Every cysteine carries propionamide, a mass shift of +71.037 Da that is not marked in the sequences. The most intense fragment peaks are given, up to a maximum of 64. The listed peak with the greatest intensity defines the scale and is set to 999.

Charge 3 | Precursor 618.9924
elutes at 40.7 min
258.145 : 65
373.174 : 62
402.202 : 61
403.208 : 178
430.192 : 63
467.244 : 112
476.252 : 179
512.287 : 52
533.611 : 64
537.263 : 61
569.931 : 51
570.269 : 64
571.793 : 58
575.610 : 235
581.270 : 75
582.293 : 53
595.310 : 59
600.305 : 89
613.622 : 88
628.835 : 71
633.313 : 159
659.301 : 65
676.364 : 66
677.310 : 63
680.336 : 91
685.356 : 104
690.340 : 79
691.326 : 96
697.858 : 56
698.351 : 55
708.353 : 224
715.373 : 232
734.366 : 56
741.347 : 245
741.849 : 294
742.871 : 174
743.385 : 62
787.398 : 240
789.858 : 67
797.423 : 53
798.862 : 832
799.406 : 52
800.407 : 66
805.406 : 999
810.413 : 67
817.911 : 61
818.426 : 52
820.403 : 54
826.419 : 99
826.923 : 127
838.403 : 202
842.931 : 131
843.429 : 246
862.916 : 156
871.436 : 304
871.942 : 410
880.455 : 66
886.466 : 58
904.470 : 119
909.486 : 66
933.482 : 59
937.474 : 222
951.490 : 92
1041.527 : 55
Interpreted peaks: {"y2-NH3": 258.145, "y6++": 403.208, "b8-H2O++": 467.244, "b8++": 476.252, "b11-H3PO4++": 628.835, "y11-H2O++": 690.340, "b12++": 734.366, "y12++": 742.871, "y6-H2O": 787.398, "b7-NH3": 797.423, "y6": 805.406, "y14-NH3++": 862.916, "y14++": 871.436, "y14++ iso1": 871.942, "y7-H2O": 886.466, "y7": 904.470, "b8-H2O": 933.482, "b8": 951.490, "y8": 1041.527}
Best match: ITRSENLHVS(+79.97)HILQK, 95%
Mods: phosphorylation on S10; Formula: C77H132N25O26P; Monoisotopic mass: 1853.9513 Da; Precursor error: +2.2 ppm; Protein: Isoform 2 of Glia-derived nexin (SERPINE2, P07093-2); Location: 327-341; Protein's organism: Homo sapiens; Precursor neutral mass: 1853.955 Da; Order not shown by the fragments: T2-R3, S4-L7, S10-I12, L13-K15

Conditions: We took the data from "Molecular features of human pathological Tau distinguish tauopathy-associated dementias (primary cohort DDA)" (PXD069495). The sample was sourced from Homo sapiens. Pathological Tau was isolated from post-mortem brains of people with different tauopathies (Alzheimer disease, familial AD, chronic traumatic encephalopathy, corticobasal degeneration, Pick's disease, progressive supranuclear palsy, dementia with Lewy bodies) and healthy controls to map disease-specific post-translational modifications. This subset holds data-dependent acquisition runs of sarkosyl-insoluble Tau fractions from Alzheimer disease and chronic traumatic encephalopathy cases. Protein digestion was performed with trypsin. Tandem mass spectra were obtained on timsTOF Pro.